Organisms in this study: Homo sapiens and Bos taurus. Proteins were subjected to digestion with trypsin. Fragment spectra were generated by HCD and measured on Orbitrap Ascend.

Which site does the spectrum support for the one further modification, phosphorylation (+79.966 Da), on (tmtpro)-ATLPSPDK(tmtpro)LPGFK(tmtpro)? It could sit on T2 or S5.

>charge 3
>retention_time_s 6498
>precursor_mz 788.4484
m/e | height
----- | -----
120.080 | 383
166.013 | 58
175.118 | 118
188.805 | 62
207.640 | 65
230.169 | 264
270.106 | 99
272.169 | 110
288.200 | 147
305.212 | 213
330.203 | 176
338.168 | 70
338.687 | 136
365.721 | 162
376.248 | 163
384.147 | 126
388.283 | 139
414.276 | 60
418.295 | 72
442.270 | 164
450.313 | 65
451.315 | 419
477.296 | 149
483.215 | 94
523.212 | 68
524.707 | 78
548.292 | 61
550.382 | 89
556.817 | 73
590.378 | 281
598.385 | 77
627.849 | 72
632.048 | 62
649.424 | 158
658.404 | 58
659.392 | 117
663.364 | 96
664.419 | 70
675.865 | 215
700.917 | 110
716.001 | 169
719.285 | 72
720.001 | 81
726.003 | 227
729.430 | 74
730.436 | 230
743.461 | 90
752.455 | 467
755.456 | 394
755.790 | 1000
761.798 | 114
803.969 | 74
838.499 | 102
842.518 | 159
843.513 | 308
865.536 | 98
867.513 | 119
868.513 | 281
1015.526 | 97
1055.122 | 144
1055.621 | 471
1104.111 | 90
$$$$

Ion evidence (b2 at 477.296 and b3 at 590.378) fits S5, not T2. The modification is on S5: (tmtpro)-ATLPS(ph)PDK(tmtpro)LPGFK(tmtpro).

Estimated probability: 0.99
Matched peaks: 120.080 = imm. F | 305.212 = tag ion | 376.248 = b1 | 451.315 = y1 | 477.296 = b2 | 590.378 = b3 | 598.385 = y2 | 649.424 = y6^2+ | 663.364 = y12^3+ | 700.917 = b8-H3PO4^2+ | 752.455 = y4 | 755.456 = y8^2+ | 755.790 = parent-H3PO4^3+ | 838.499 = y10-H3PO4^2+ | 865.536 = y5